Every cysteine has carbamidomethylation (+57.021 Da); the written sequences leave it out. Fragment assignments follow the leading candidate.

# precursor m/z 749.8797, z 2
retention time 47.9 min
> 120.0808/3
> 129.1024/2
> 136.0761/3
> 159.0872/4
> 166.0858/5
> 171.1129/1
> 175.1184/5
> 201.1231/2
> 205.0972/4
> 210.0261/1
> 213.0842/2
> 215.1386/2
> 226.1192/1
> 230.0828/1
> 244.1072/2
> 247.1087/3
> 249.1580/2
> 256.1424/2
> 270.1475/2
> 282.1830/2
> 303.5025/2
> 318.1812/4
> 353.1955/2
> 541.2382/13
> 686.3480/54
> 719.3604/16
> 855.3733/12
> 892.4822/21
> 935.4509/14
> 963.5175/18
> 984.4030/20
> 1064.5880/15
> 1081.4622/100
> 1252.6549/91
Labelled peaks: 175.1184 y1 | 892.4822 y7 | 963.5175 y8 | 1064.5880 y9 | 1252.6549 y11 | 247.1087 b2 | 136.0761 immonium Y
Top hit: VM[+15.9949]STTAYLEQLAR (very likely, 90%)
Chemical formula: C64H107N17O22S | Theoretical neutral mass: 1497.7497 Da | Mass error: -3.3 ppm | Bond coverage: 5 of 12 | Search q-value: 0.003 | Protein match: TOG domain-containing protein (CHLRE_14g633750v5, A0A2K3CZ10) | Position in protein: 410-422 | Taxon: Chlamydomonas reinhardtii | Precursor neutral mass: 1497.745 Da | Order taken from the database: V1-M2, S3-T4, Y7-A12

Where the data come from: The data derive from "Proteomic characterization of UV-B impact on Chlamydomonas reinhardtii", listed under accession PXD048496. Origin (species): Chlamydomonas reinhardtii. The sample: material: cells, membrane-enriched pellet; treatment: UV-B; time: 16 h; medium: High Salt Medium. The protease used was trypsin. Run on Q Exactive HF.